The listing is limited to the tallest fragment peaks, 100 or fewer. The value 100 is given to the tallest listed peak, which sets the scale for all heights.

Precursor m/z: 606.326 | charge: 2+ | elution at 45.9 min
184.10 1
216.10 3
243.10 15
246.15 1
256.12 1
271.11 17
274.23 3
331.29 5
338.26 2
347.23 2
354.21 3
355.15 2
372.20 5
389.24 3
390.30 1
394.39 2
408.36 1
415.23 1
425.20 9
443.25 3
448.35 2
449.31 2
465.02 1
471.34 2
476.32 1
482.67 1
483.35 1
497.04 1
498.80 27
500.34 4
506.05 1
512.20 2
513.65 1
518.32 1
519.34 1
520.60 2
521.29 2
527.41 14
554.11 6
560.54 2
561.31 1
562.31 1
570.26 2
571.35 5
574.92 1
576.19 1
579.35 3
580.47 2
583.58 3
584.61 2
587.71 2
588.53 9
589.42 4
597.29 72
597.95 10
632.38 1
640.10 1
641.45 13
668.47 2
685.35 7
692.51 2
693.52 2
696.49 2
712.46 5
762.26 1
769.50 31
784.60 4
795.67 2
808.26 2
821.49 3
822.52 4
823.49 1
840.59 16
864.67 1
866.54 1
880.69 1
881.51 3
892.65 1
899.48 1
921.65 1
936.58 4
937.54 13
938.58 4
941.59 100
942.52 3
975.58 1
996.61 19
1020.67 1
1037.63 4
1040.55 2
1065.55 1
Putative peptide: (cam)-NVTAGANPVGVR
Estimated confidence: likely
Neutral mass: 1210.637 Da
Fragment assignments:
- y10, 941.59
- parent-H2O^2, 597.29
- y8, 769.50
- b2, 271.11
- y9, 840.59
- a2, 243.10
- y5, 527.41
- y6, 641.45
- b4-H2O, 425.20
- b7, 685.35
- y7, 712.46
- b6, 571.35
- b3, 372.20
- y3, 331.29
- y9-H2O, 822.52
- b11, 1037.63
- b5, 500.34
- b9, 881.51
- y2, 274.23
- y10 isotope, 942.52
- b3-H2O, 354.21
- b4, 443.25
- y11, 1040.55

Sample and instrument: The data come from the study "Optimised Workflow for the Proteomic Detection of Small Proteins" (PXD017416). Sample from Bacillus subtilis subsp. subtilis str. 168. Sample details: strain: 168 trp+; material: cells; extract: trypsin digest; method: LTQ Orbitrap Elite, CID. The protein sample was treated with trypsin for digestion. Ions fragmented via CID. MS2 resolution: low (0.5 m/z tolerance).